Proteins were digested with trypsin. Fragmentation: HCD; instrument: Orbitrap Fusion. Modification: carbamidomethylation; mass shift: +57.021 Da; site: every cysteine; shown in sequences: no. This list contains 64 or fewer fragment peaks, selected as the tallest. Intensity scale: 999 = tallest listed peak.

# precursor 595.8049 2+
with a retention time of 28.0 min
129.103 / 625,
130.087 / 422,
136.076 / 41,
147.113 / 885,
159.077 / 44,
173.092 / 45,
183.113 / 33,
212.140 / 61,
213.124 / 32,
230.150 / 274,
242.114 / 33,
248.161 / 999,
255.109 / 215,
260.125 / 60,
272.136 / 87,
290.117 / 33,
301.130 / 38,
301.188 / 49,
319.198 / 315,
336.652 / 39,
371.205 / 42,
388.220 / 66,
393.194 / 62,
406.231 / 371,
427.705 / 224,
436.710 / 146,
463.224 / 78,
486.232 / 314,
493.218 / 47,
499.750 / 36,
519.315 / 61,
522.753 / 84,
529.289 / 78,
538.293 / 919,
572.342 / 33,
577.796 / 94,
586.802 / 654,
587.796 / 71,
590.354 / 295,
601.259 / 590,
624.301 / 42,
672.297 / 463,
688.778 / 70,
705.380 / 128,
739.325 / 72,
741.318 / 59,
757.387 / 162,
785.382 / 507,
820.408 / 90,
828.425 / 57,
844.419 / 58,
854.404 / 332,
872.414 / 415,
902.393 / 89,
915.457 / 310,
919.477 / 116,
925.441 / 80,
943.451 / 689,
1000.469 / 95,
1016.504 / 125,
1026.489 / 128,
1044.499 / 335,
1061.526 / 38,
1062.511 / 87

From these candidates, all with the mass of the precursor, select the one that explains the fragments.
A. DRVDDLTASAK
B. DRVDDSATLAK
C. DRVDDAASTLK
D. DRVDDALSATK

D, sequence DRVDDALSATK. The matched b and y ions number 13 for A, 13 for B, 16 for C and 24 for D.

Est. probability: 99%
Peaks accounted for: y1-H2O = 129.103; y1-NH3 = 130.087; y1 = 147.113; int. SA = 159.077; int. AT = 173.092; y2-H2O = 230.150; int. SAT-H2O = 242.114; y2 = 248.161; b2-NH3 = 255.109; int. SAT = 260.125; b2 = 272.136; b5(2+) = 301.130; y3-H2O = 301.188; y3 = 319.198; b6(2+) = 336.652; b3 = 371.205; y4-H2O = 388.220; b7(2+) = 393.194; y4 = 406.231; b8-H2O(2+) = 427.705; b8(2+) = 436.710; b9-H2O(2+) = 463.224; b4 = 486.232; y5 = 519.315; b10(2+) = 522.753; y10-H2O(2+) = 529.289; y10(2+) = 538.293; y6-H2O = 572.342; precursor-H2O(2+) = 586.802; y6 = 590.354; b5 = 601.259; b6 = 672.297; y7 = 705.380; a7 = 757.387; b7 = 785.382; y8 = 820.408; a8 = 844.419; b8-H2O = 854.404; b8 = 872.414; a9 = 915.457; y9 = 919.477; b9-H2O = 925.441; b9 = 943.451; a10 = 1016.504; b10-H2O = 1026.489; b10 = 1044.499